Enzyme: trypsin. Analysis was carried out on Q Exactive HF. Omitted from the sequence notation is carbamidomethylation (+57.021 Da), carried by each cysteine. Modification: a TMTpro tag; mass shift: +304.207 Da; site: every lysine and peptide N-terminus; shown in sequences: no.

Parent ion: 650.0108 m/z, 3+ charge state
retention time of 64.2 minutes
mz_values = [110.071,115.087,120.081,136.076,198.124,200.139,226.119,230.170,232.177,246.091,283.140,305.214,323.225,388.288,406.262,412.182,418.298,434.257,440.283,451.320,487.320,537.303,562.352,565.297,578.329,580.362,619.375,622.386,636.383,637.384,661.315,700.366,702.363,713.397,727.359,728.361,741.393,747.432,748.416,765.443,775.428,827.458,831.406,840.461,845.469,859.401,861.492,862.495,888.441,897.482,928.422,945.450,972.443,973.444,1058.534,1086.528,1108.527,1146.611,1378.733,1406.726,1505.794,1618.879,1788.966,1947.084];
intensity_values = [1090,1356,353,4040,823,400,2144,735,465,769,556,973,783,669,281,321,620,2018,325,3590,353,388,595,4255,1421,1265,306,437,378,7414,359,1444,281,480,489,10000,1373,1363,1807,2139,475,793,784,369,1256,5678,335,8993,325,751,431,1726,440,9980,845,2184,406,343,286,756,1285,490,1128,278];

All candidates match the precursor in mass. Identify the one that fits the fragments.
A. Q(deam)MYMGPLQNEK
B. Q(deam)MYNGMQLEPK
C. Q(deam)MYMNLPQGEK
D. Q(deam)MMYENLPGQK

Q(deam)MYMNLPQGEK (C).

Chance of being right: 99%
Labelled peaks:
immonium Y	136.076
int(PQ-28)	198.124
int(PQ)	226.119
int(MN)	246.091
int(PQG)	283.140
whole tag	305.214
a1	406.262
int(PQGE)	412.182
b1	434.257
y1	451.320
a2	537.303
y2-18	562.352
b2	565.297
y2	580.362
y3-18	619.375
y3	637.384
a3	700.366
b3	728.361
y4-18	747.432
y4-17	748.416
y4	765.443
a4	831.406
y5-17	845.469
b4	859.401
y5	862.495
a5	945.450
b5	973.444
a6	1058.534
b6	1086.528